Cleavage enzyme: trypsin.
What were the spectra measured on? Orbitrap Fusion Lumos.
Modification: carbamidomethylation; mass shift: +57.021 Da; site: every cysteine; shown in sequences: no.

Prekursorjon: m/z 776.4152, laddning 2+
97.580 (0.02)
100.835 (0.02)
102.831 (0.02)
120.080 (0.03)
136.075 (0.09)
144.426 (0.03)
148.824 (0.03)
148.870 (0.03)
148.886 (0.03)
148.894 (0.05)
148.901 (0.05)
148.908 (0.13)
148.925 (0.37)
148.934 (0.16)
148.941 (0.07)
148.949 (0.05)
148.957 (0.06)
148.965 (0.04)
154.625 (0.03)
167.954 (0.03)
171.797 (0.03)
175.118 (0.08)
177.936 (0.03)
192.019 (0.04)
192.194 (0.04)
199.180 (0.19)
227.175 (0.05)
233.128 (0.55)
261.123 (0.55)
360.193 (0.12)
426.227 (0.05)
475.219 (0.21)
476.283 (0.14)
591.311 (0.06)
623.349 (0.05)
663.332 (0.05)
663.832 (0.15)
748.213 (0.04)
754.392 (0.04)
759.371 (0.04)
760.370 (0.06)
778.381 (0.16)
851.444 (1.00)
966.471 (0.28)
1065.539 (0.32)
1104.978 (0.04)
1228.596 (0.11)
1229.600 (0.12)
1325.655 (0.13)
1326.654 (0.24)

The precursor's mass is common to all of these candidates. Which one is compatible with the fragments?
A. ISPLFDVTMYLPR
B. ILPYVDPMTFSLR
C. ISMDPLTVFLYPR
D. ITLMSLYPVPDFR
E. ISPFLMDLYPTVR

Answer: B (ILPYVDPMTFSLR). Count of matched b and y ions: 1 for A, 11 for B, 1 for C, 1 for D and 1 for E.

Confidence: confident, 98%
Assigned peaks: 851.44 is y7+; 261.12 is internal-PY; 233.13 is internal-PY-CO; 1065.54 is y9+; 966.47 is y8+; 475.22 is internal-PYVD; 199.18 is a2+; 1325.66 is y11+; 360.19 is internal-PYV; 1229.60 is y10+ 13C; 1228.60 is y10+; 136.08 is imm(Y); 175.12 is y1+; 426.23 is y7++; 227.18 is b2+; 663.33 is y11++; 623.35 is y5+; 754.39 is y6+; 120.08 is imm(F)